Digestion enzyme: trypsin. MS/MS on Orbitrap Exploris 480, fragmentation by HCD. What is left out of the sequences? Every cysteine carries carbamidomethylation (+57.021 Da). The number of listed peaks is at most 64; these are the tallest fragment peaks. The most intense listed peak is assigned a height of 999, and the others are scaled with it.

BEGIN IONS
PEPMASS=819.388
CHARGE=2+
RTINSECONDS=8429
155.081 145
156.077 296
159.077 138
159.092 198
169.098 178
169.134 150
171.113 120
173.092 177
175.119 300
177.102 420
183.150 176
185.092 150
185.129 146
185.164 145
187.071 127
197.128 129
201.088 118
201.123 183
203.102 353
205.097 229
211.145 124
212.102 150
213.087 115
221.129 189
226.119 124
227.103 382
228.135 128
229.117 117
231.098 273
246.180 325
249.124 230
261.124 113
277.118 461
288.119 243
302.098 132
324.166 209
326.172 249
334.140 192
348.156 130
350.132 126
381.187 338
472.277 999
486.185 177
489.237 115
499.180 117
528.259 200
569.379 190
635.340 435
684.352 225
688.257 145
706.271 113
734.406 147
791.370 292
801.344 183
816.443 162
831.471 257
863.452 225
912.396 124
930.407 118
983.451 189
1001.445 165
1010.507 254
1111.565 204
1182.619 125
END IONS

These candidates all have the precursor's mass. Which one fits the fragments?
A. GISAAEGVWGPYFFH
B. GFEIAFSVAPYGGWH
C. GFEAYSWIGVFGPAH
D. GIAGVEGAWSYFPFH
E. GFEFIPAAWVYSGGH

C, peptide GFEAYSWIGVFGPAH.

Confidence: 0.99
Ions assigned: 156.077 = y1+; 159.092 = imm. W; 177.102 = a2+; 205.097 = b2+; 324.166 = y3+; 334.140 = b3+; 381.187 = y4+; 528.259 = y5+; 684.352 = y7+